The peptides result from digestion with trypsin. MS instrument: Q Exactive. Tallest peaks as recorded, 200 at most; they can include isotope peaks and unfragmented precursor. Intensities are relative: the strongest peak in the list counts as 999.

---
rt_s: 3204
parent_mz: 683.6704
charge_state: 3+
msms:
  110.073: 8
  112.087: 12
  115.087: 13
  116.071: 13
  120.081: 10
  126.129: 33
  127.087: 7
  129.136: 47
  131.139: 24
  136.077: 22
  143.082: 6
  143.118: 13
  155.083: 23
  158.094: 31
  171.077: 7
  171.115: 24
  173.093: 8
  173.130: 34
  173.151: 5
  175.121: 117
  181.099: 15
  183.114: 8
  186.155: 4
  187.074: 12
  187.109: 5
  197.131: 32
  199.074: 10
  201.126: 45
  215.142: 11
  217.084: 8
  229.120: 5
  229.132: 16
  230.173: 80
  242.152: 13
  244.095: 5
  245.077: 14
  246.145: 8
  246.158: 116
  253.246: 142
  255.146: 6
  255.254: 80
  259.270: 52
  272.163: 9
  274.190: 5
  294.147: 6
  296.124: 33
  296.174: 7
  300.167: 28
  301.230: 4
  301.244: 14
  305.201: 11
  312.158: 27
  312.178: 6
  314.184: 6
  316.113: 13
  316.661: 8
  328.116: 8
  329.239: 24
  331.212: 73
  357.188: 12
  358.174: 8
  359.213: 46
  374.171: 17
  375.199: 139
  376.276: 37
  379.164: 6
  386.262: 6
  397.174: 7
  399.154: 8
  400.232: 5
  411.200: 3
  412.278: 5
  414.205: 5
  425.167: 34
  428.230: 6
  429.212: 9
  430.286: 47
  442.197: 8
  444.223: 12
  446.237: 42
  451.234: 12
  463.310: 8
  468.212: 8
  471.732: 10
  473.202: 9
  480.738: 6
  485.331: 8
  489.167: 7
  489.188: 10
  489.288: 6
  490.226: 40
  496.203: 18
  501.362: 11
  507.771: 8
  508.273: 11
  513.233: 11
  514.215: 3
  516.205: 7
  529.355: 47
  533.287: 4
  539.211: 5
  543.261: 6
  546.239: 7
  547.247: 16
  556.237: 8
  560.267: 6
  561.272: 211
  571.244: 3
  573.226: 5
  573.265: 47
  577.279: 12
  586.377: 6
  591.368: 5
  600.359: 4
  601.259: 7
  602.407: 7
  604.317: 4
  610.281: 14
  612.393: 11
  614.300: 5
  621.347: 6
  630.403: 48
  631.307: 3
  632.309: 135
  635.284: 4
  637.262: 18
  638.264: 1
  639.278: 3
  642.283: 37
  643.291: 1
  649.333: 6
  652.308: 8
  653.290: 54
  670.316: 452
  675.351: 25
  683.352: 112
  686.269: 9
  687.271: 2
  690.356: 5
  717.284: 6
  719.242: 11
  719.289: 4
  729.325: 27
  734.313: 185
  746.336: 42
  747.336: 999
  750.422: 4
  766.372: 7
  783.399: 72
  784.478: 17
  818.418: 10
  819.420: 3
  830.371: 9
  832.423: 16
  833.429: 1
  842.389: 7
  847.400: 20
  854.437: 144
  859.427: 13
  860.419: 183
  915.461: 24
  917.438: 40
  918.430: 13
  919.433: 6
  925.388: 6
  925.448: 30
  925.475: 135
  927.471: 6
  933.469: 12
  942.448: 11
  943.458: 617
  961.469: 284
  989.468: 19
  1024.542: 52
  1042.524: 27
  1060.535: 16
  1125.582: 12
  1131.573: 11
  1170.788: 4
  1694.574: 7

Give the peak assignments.
747.336: b5, 943.458: b7-H2O, 670.316: y6-CH4SO, 961.469: b7, 561.272: b3, 734.313: y6, 860.419: b6, 854.437: y8-CH4SO, 375.199: y3, 632.309: b4, 925.475: y9-CH4SO, 175.121: y1, 246.158: y2, 230.173: tag ion, 783.399: y7-CH4SO, 1024.542: y10-CH4SO, 129.136: reporter ion, 573.265: y5-CH4SO, 359.213: b1, 490.226: y4, 126.129: reporter ion, 158.094: y1-NH3, 1042.524: b8-H2O, 729.325: b5-H2O, 131.139: reporter ion, 847.400: y7, 989.468: y9, 637.262: y5, 832.423: a6, 1060.535: b8, 229.132: y2-NH3, 245.077: internal DE, 115.087: internal AA-CO, 316.113: internal DEA, 918.430: y8, 242.152: internal VAA, 357.188: y3-H2O, 933.469: a7, 112.087: imm R-NH3, 1131.573: b9, 830.371: y7-NH3, 272.163: internal TVA, 473.202: y4-NH3, 358.174: y3-NH3, 489.167: internal PM[Oxidation]DE, 428.230: b2-H2O, 717.284: y6-NH3, 919.433: y8 isotope, 143.082: internal AA, 543.261: b3-H2O, 614.300: b4-H2O, 229.120: internal DI, 604.317: a4, 638.264: y5 isotope, 833.429: a6 isotope

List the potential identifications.
[TMT6plex]-ESDADITVAALPM[Oxidation]DEAR (99%)